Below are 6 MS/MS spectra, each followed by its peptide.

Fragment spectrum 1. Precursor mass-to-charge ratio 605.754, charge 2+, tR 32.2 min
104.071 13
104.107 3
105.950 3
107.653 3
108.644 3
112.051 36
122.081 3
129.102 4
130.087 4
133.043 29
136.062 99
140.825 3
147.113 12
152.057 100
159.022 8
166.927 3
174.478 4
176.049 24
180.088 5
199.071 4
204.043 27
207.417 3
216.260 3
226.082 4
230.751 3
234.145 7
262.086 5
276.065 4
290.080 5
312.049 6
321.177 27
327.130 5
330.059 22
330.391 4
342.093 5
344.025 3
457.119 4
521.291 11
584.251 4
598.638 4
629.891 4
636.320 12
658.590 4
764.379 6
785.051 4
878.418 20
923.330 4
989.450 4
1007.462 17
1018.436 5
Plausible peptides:
  (carb)-C(cam)ENQDSISSK - secure, 99%
Chemical formula: C45H75N15O22S | Backbone bonds with an ion: 8 of 9 | Taxon: Homo sapiens | Residues the ladder does not order: S6-I7
Marked peaks: y1 (147.113) | y2 (234.145) | y3 (321.177) | y5 (521.291) | y6 (636.320) | y7 (764.379) | y8 (878.418) | y9 (1007.462) | b1 (204.043) | y1-18 (129.102) | y1-17 (130.087) | y9-18 (989.450) | a1 (176.049) | immonium C(cam) (133.043)

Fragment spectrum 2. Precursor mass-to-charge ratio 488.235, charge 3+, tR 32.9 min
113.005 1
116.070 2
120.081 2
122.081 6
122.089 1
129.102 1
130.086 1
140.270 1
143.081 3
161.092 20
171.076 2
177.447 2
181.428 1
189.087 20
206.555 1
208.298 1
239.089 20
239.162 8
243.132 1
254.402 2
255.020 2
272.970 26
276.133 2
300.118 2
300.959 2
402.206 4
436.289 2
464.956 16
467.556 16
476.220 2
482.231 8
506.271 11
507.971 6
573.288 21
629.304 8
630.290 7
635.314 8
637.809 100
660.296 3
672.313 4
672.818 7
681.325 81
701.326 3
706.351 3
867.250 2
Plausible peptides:
  TSEDRAPAESRPF - secure, 99%
Chemical formula: C61H95N19O23 | Backbone bonds with an ion: 7 of 12 | Taxon: Homo sapiens | Residues the ladder does not order: D4-A6, S10-F13
Marked peaks: y4 (506.271) | y5 (635.314) | y6 (706.351) | y7(2+) (402.206) | y10(2+) (573.288) | y11(2+) (637.809) | y12(2+) (681.325) | b2 (189.087) | b6 (660.296) | y12-18(2+) (672.313) | y12-17(2+) (672.818) | b2-18 (171.076) | b3-18 (300.118) | a2 (161.092) | precursor-18(3+) (482.231) | immonium F (120.081)

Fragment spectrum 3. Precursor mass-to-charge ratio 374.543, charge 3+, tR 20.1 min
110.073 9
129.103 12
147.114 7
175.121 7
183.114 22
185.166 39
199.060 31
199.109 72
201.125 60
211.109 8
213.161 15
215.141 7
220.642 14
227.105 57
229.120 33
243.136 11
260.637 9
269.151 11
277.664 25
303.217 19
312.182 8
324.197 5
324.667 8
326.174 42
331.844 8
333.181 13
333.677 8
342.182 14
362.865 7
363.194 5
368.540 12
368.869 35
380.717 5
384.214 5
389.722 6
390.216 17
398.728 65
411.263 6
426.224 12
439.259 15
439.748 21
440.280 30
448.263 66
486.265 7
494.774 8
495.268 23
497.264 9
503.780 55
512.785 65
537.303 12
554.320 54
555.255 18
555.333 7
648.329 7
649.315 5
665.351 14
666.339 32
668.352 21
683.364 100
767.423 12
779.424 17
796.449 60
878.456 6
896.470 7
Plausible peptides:
  PEVIENHRK - secure, 99%
Chemical formula: C48H80N16O15 | Backbone bonds with an ion: 8 of 8 | Taxon: Homo sapiens | Residues the ladder does not order: none
Marked peaks: y1 (147.114) | y2 (303.217) | y3 (440.280) | y3(2+) (220.642) | y4 (554.320) | y4(2+) (277.664) | y5 (683.364) | y5(2+) (342.182) | y6 (796.449) | y6(2+) (398.728) | y7(2+) (448.263) | y8(2+) (512.785) | b2 (227.105) | b3 (326.174) | b4 (439.259) | y1-18 (129.103) | y4-17(2+) (269.151) | y5-18 (665.351) | y5-17 (666.339) | y5-18(2+) (333.181) | y6-17 (779.424) | y6-18(2+) (389.722) | y6-17(2+) (390.216) | y7-17(2+) (439.748) | y8-18(2+) (503.780) | a2 (199.109) | a4 (411.263) | precursor-18(3+) (368.540) | precursor-17(3+) (368.869) | VI-28 internal (185.166) | EV-28 internal (201.125) | EV-18 internal (211.109) | VI internal (213.161) | IE-28 internal (215.141) | EV internal (229.120) | IE internal (243.136) | immonium H (110.073)

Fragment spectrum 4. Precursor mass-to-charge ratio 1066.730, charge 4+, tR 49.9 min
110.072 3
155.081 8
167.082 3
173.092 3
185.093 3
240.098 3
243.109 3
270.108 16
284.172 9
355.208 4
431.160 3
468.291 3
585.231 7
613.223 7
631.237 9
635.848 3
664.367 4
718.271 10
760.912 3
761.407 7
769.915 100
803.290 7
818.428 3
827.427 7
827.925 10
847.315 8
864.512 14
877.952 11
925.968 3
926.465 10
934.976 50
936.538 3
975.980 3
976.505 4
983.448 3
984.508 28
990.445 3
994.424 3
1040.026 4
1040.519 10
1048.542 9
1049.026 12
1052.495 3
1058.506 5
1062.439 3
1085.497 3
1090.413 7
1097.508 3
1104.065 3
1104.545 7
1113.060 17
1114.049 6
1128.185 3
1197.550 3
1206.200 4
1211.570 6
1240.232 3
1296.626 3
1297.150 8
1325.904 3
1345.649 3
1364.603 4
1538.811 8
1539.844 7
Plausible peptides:
  (ac)-TDPSMSEQDWSAIQNFC(cam)EQVNTDPNGPTHAPWLLAHK - probable, 90%
Chemical formula: C185H271N51O62S2 | Backbone bonds with an ion: 13 of 36 | Taxon: Homo sapiens | Residues the ladder does not order: T1-C17, P24-N25, P27-A30, P31-L33, H36-K37
Marked peaks: y2 (284.172) | y3 (355.208) | y4 (468.291) | y7 (864.512) | y11(2+) (635.848) | y12(2+) (664.367) | y14 (1538.811) | y14(2+) (769.915) | y15(2+) (827.427) | y16(2+) (877.952) | y17(2+) (934.976) | y18(2+) (984.508) | y19(2+) (1048.542) | y20(2+) (1113.060) | y14-18(2+) (760.912) | y14-17(2+) (761.407) | y15-18(2+) (818.428) | y17-18(2+) (925.968) | y17-17(2+) (926.465) | y18-17(2+) (975.980) | y19-17(2+) (1040.026) | y20-18(2+) (1104.065) | y20-17(2+) (1104.545) | GP internal (155.081) | PS-18 internal (167.082) | PS internal (185.093) | QN internal (243.109) | DPSM internal (431.160) | immonium H (110.072) | y15(2+)+i (827.925)

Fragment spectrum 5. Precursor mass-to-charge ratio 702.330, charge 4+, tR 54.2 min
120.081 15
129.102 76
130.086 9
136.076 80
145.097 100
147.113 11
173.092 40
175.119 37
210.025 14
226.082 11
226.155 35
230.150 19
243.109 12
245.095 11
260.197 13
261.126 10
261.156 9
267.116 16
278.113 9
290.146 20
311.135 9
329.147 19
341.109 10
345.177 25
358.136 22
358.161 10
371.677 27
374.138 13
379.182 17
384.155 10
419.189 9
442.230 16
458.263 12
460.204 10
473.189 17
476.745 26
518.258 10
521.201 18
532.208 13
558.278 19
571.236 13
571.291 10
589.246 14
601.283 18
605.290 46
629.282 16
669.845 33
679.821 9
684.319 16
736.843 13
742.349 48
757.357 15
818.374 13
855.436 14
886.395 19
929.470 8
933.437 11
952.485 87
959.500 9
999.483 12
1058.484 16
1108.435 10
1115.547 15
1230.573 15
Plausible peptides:
  TAPKPTM(ox)ADELYNQDYPIHSVEDR - secure, 99%
Chemical formula: C121H184N32O43S | Backbone bonds with an ion: 15 of 23 | Taxon: Homo sapiens | Residues the ladder does not order: T1-A2, P3-E10
Marked peaks: y1 (175.119) | y2 (290.146) | y3 (419.189) | y4 (518.258) | y5 (605.290) | y6 (742.349) | y6(2+) (371.677) | y7 (855.436) | y8 (952.485) | y8(2+) (476.745) | y9 (1115.547) | y9(2+) (558.278) | y10 (1230.573) | y11(2+) (679.821) | y12(2+) (736.843) | y13(2+) (818.374) | b2 (173.092) | b10 (1058.484) | a2 (145.097) | PK internal (226.155) | NQ internal (243.109) | YN internal (278.113) | NQD internal (358.136) | DEL internal (358.161) | YNQD internal (521.201) | PTM(ox)AD internal (532.208) | PKPTM(ox) internal (571.291) | immonium Y (136.076)

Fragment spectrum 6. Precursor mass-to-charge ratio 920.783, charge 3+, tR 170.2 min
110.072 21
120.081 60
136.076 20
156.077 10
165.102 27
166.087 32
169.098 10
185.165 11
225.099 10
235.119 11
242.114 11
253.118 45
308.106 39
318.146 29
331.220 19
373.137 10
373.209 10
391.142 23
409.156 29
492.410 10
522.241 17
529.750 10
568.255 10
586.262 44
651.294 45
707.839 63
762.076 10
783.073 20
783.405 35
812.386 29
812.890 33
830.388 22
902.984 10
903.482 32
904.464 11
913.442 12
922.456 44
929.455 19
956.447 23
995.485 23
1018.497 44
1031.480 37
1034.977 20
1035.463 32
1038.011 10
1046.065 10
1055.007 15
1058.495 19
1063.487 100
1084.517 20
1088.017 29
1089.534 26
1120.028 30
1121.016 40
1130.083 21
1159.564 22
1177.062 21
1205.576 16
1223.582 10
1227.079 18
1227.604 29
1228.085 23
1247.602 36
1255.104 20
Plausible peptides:
  SHM(ox)LTPFVEENLVSAAGGSISHQVSF - secure, 99%
Chemical formula: C121H186N32O40S | Backbone bonds with an ion: 13 of 25 | Taxon: Homo sapiens | Residues the ladder does not order: S1-H2, M3-T5, P6-F7, E10-N11, S14-A15, S19-V24
Marked peaks: y1 (166.087) | y2 (253.118) | y8 (904.464) | y10 (1018.497) | y11 (1089.534) | y13 (1247.602) | b2 (225.099) | b5 (586.262) | b7 (830.388) | b8 (929.455) | b9 (1058.495) | b9(2+) (529.750) | b11(2+) (651.294) | b12(2+) (707.839) | b5-18 (568.255) | b7-18 (812.386) | EEN internal (373.137) | immonium H (110.072) | immonium F (120.081)

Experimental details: Organism: Homo sapiens. MS/MS fragmentation: HCD.